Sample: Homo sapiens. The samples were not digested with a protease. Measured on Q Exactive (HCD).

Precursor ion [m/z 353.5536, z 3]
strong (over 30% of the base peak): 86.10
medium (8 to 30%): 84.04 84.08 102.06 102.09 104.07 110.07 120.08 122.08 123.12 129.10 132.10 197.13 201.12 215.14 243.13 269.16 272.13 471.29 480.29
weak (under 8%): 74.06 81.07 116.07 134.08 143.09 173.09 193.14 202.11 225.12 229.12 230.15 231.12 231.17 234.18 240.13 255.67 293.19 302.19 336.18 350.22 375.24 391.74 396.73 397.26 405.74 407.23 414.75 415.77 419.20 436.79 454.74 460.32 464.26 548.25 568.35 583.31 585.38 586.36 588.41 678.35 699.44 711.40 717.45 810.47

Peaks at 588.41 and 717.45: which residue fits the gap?
For a gap of 129.04, the match is glutamate (E), with residue mass 129.04.

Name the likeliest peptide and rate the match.
VEIEKTKVL
Est. probability: 0.99

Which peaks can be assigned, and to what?
Imm-T 74.06, Imm-E-H2O 84.04, Imm-K-NH3 84.08, Imm-L/I 86.10, Imm-E 102.06, y1+ 132.10, a2+ 201.12, int. EI-CO 215.14, int. EI-H2O 225.12, b2+ 229.12, int. KT 230.15, y2+ 231.17, int. EI 243.13, y6-H2O++ 350.22, b7-H2O++ 405.74, b7++ 414.75, y7++ 415.77, y4+ 460.32, y8-H2O++ 471.29, y8++ 480.29, y5+ 588.41, y6-H2O+ 699.44, y6+ 717.45, b7-H2O+ 810.47